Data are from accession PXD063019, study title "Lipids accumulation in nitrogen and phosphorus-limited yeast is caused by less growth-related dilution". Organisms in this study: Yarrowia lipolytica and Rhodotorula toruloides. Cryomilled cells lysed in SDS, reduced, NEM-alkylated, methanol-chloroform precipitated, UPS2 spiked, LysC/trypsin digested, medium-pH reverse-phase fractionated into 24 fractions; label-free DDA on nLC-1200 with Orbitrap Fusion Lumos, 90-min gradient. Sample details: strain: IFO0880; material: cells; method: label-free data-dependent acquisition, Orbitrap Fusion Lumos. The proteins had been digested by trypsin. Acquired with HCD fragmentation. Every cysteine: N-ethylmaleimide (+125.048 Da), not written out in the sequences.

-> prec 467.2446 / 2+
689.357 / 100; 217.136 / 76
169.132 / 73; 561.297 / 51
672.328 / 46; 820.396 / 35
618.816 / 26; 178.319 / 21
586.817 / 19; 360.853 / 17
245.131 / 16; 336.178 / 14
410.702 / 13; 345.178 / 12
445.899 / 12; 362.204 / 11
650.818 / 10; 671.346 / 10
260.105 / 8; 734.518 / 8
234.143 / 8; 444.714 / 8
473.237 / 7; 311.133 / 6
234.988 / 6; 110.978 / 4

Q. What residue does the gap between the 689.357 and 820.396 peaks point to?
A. A difference of 131.039 is observed; it matches methionine (M), residue mass 131.040.

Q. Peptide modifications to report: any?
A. No modifications to list.

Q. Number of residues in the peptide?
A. 8 residues long.

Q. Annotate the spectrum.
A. y2 = 234.143, y3 = 362.204, y5 = 561.297, y6 = 689.357, y6++ = 345.178, y7 = 820.396, y7++ = 410.702, b2 = 245.131, y4-NH3 = 473.237, y6-H2O = 671.346, y6-NH3 = 672.328, y6-H2O++ = 336.178, a2 = 217.136, int. MQ = 260.105

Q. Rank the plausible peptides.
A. LMQAQQSK, 0.99